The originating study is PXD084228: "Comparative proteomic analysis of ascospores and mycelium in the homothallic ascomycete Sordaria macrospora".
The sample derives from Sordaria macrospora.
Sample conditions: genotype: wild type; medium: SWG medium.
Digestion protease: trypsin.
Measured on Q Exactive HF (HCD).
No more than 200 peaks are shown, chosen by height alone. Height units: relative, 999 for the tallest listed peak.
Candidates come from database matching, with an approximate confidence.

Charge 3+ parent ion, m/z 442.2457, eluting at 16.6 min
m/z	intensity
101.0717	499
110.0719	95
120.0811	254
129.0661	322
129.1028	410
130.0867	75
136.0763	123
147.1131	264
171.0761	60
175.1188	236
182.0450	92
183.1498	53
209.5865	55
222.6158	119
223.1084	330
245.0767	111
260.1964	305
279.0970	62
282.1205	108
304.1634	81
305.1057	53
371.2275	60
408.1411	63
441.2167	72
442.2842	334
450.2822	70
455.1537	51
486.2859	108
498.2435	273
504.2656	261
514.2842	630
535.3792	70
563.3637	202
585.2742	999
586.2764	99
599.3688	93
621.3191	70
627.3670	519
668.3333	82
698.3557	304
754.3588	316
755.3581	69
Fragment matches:
  175.12 y1
  304.16 y2
  498.24 y4
  585.27 y5
  698.36 y6
  514.28 b4
  627.37 b5
  450.28 b4-CH4SO
  486.29 a4
  599.37 a5
  282.12 internal SGH
  371.23 internal LLSG
  110.07 immonium H
  586.28 y5 M+1
Proposed peptide: M[+15.9949]RPILLSGHER - high, 99%
Precursor error: +5.4 ppm; Share of listed intensity explained: 43%; Bonds covered: 6 of 10; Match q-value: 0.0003; Order not shown by the fragments: M1-I4, G8-H9